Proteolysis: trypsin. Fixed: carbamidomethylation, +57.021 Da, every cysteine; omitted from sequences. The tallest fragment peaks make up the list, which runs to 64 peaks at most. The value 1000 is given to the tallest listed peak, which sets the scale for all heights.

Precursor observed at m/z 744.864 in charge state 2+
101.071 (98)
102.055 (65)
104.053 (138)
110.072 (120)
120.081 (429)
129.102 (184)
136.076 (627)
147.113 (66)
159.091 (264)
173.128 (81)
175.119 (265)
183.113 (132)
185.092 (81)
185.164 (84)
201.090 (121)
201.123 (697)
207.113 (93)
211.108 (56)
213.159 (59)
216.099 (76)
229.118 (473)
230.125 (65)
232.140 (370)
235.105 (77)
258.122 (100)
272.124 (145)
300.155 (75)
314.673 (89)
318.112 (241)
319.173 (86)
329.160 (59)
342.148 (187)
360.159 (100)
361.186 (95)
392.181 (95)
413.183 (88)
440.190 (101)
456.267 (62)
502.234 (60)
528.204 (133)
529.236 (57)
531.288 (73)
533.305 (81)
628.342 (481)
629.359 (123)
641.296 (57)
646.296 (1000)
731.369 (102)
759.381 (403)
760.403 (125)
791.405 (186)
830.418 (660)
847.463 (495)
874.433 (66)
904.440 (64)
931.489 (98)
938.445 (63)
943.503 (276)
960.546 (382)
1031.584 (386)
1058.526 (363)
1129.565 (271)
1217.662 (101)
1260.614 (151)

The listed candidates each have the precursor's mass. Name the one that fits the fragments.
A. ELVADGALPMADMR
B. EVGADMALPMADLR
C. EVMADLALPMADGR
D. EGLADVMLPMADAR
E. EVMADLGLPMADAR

C fits best.

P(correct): 0.99
Matched peaks:
a1	102.055
immonium M	104.053
y1	175.119
a2	201.123
b2-H2O	211.108
b2	229.118
y2	232.140
int. ADL	300.155
int. MAD	318.112
y3-H2O	329.160
b3-H2O	342.148
b3	360.159
b4-H2O	413.183
b6-H2O	641.296
y6	646.296
y7	759.381
y8	830.418
y9	943.503
y10	1058.526
y11	1129.565
y12	1260.614
Further peaks fit a co-eluting peptide: DLYANTVLSGGTTM(ox)YPGIADR (3+), giving b3 392.181, y5 531.288, y6 628.342, y7 791.405, y8 938.445